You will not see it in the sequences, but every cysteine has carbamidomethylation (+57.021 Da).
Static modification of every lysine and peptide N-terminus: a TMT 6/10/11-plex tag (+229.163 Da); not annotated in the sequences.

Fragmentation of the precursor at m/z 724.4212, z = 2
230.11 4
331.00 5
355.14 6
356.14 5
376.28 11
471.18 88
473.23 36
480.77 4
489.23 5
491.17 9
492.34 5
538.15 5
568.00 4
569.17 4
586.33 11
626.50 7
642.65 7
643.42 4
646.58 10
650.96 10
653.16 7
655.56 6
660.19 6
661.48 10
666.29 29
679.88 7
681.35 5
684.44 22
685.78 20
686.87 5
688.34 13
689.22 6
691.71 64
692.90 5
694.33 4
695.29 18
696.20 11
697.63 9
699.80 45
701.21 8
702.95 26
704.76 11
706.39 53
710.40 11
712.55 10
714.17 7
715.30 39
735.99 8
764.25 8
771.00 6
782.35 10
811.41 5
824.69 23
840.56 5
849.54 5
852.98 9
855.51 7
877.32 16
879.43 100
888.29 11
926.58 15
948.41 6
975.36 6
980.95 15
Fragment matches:
m/z 376.28: y1 +K
m/z 473.23: y2 +P
m/z 586.33: y3 +L
m/z 782.35: y5 +PV
m/z 879.43: y6 +P
m/z 569.17: b3 +TAS[Phospho]
m/z 666.29: b4 +P
m/z 975.36: b7 +PVL
m/z 471.18: b3-H3PO4
m/z 715.30: parent-H2O^2
First choice: TAS[Phospho]PPVLPK [95%]
Precursor mass error: +1.7 ppm | Intensity explained: 35% | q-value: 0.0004 | Source protein: PR domain zinc finger protein 2 (Prdm2, A2A7B5) | Location: 636-644 | Organism: Mus musculus

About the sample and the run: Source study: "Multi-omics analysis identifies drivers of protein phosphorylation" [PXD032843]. The specimen is from Mus musculus. Conditions of this sample: strain: Collaborative Cross strains (mixed in multiplex); material: liver; treatment: fasted 6 hours; extract: Fe-NTA phosphopeptide enrichment; multiplexed samples: male and female mice of 58 Collaborative Cross strains plus pooled reference. Cleaved with trypsin. Ion dissociation was performed by CID. Fragment tolerance: 0.5 m/z.